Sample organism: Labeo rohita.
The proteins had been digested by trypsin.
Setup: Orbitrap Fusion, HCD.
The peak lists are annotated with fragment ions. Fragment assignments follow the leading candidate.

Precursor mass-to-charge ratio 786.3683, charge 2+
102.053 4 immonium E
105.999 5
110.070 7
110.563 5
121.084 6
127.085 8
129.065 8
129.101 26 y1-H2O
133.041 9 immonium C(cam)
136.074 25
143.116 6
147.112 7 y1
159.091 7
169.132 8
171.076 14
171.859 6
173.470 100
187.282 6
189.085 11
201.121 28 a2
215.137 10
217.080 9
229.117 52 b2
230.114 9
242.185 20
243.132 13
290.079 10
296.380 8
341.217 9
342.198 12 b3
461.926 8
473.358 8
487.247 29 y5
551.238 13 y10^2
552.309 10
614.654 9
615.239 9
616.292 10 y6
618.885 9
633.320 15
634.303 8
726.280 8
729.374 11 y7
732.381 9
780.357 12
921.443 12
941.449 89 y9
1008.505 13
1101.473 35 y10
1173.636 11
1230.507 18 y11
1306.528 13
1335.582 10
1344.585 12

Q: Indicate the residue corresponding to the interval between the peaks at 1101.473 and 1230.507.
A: The peaks are 129.034 apart, matching glutamate (E) with residue mass 129.043.

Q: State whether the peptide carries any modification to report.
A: Yes, the peptide is modified: carbamidomethylation on C5.

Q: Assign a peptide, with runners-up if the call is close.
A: VEIEC(cam)PDIEGPEGK (0.99)

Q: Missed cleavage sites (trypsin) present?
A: No missed cleavages.

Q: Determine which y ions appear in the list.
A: y1, y5, y6, y7, y9, y10 and y11.

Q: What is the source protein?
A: Neuroblast differentiation-associated AHNAK isoform X1 (ROHU_014473, A0A498NUL3), residues 102 to 115.

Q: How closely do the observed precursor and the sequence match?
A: Referenced to the computed m/z of 786.3665, the error is +2.3 ppm.